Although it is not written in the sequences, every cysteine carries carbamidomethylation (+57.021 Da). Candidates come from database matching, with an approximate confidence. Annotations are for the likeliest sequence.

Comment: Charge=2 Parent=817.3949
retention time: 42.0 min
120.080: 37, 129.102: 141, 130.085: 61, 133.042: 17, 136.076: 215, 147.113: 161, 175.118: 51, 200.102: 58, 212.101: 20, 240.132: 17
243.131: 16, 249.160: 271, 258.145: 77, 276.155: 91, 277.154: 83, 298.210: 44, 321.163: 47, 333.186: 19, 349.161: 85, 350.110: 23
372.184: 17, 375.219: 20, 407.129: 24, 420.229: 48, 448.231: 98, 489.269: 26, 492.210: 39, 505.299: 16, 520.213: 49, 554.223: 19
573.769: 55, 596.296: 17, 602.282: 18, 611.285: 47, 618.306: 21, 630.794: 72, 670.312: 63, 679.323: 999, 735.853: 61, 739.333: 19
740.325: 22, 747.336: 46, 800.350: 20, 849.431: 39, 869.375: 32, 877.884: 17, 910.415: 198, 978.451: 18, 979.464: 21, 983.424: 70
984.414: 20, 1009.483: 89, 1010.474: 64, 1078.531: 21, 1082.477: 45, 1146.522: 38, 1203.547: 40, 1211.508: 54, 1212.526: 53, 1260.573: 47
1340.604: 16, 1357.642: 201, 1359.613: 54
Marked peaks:
679.323 y12²⁺
249.160 a2
136.076 Imm-Y
1357.642 y12
910.415 y7
147.113 y1
129.102 y1-H2O
448.231 internal PGGHV
276.155 y2
1009.483 y8
349.161 internal PGGH
277.154 b2
258.145 y2-H2O
630.794 y11²⁺
670.312 y12-H2O²⁺
130.085 y1-NH3
735.853 y13²⁺
573.769 y9²⁺
1260.573 y11
1203.547 y10
1146.522 y9
489.269 y4
618.306 y5
212.101 internal PGG
375.219 y3
602.282 y10²⁺
1340.604 b12-H2O
First choice: YLPGGHVYEENVEK, 99%
PTMs: none | Elemental formula: C74H108N18O24 | Precursor mass error: -1.9 ppm | Share of listed intensity explained: 73% | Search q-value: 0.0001 | Protein: Uncharacterized protein (GL50803_0010167, A8B3P4) | Residues the ladder does not order: Y8-E9

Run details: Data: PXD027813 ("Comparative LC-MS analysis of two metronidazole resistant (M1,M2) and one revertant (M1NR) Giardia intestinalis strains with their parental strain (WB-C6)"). The biological source of the sample is Giardia lamblia ATCC 50803. The sample: material: trophozoite cells; medium: TYI-S-33; strain: WB-C6; genotype: parental, metronidazole sensitive. Proteins were proteolysed with trypsin. Instrument: Q Exactive Plus; fragmentation: HCD.